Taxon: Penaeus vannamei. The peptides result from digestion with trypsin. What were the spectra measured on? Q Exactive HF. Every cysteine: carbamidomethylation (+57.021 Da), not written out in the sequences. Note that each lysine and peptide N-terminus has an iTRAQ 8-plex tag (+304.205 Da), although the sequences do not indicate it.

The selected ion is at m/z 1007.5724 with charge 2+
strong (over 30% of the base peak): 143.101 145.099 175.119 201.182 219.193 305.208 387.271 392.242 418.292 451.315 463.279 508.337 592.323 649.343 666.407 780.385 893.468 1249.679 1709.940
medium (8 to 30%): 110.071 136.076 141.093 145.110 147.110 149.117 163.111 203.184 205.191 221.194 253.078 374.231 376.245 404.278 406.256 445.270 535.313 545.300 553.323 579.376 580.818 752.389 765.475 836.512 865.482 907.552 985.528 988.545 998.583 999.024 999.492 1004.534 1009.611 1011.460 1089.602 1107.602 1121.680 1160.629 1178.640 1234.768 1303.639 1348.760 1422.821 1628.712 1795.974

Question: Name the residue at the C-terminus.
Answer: K (lysine).

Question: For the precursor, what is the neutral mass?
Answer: Neutral mass: 2013.130 Da; formula: (m/z − 1.00728) × 2.

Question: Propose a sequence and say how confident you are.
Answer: SAEGMILTAAVSAGK (99%)

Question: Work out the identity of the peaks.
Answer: 780.385 is b5; 893.468 is b6; 666.407 is y4; 592.323 is b3; 508.337 is y2; 451.315 is y1; 392.242 is b1; 1249.679 is b10; 463.279 is b2; 649.343 is b4; 1121.680 is y9; 765.475 is y5; 579.376 is y3; 836.512 is y6; 752.389 is a5; 907.552 is y7; 1107.602 is b8; 1160.629 is b9-18; 1348.760 is b11; 1422.821 is y12; 1178.640 is b9; 1234.768 is y10; 1089.602 is b8-18; 445.270 is b2-18; 998.583 is precursor-18^2+; 988.545 is b7-18

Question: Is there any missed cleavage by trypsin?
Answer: None.